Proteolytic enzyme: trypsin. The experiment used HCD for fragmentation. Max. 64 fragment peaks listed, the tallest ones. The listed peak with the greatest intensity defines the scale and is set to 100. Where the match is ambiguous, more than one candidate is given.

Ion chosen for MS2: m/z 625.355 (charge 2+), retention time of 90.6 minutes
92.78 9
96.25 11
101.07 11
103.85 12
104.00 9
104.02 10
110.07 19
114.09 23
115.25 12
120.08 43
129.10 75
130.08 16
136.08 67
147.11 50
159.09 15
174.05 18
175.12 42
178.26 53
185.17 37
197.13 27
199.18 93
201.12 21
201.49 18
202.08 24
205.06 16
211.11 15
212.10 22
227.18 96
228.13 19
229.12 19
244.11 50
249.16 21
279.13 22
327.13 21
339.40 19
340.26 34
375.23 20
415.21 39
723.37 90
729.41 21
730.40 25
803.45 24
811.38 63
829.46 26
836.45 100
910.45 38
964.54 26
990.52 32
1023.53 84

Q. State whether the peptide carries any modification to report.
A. No, nothing to report.

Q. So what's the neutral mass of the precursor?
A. With 1.00728 as the proton mass, (m/z − 1.00728) × 2 = 1248.695 Da.

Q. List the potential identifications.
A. IILVGTYDLDK, high

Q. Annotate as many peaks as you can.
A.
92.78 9 ?
96.25 11 ?
101.07 11 ?
103.85 12 ?
104.00 9 ?
104.02 10 ?
110.07 19 ?
114.09 23 ?
115.25 12 ?
120.08 43 ?
129.10 75 y(1)-H2O+
130.08 16 y(1)-NH3+
136.08 67 immonium Y
147.11 50 y(1)+
159.09 15 ?
174.05 18 ?
175.12 42 ?
178.26 53 ?
185.17 37 ?
197.13 27 ?
199.18 93 a(2)+
201.12 21 ?
201.49 18 ?
202.08 24 ?
205.06 16 ?
211.11 15 ?
212.10 22 ?
227.18 96 b(2)+
228.13 19 ?
229.12 19 ?
244.11 50 ?
249.16 21 ?
279.13 22 ?
327.13 21 ?
339.40 19 ?
340.26 34 b(3)+
375.23 20 y(3)+
415.21 39 ?
723.37 90 ?
729.41 21 ?
730.40 25 ?
803.45 24 ?
811.38 63 y(7)+
829.46 26 ?
836.45 100 ?
910.45 38 y(8)+
964.54 26 ?
990.52 32 ?
1023.53 84 y(9)+

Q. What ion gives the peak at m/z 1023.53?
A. The m/z 1023.53 peak is y(9)+, meaning the last 9 residues (LVGTYDLDK), charge 1+.